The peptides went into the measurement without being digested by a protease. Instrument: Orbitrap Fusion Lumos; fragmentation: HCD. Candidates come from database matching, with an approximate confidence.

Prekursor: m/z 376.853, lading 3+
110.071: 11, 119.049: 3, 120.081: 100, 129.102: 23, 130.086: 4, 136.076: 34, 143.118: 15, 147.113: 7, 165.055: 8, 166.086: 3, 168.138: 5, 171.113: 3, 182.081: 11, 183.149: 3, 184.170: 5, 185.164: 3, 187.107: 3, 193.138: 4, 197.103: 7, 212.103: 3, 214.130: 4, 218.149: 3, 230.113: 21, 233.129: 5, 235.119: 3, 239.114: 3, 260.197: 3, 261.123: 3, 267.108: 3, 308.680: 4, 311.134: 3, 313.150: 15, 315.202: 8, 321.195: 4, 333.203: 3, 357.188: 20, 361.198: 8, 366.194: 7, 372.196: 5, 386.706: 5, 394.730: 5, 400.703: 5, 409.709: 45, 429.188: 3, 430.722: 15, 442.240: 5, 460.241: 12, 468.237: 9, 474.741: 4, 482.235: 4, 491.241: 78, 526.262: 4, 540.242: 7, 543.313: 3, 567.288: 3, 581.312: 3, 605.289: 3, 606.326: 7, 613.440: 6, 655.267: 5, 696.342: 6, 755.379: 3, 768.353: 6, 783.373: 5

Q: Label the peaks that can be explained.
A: 182.081 [y(1) +Y]; 540.242 [y(4) +RDS]; 655.267 [y(5) +D]; 768.353 [y(6) +I]; 491.241 [y(8)^2+ +GR]; 361.198 [b(3) +FGR]; 430.722 [b(7)^2+]; 482.235 [y(8)-H2O^2+]; 333.203 [a(3)]; 214.130 [int(GR)]; 442.240 [int(GRID)]; 120.081 [immonium F]; 136.076 [immonium Y]

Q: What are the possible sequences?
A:
- FGRIDRDSY	99%

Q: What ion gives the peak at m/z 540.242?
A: The identity of the m/z 540.242 peak is y(4): the last 4 residues (RDSY), charge 1+.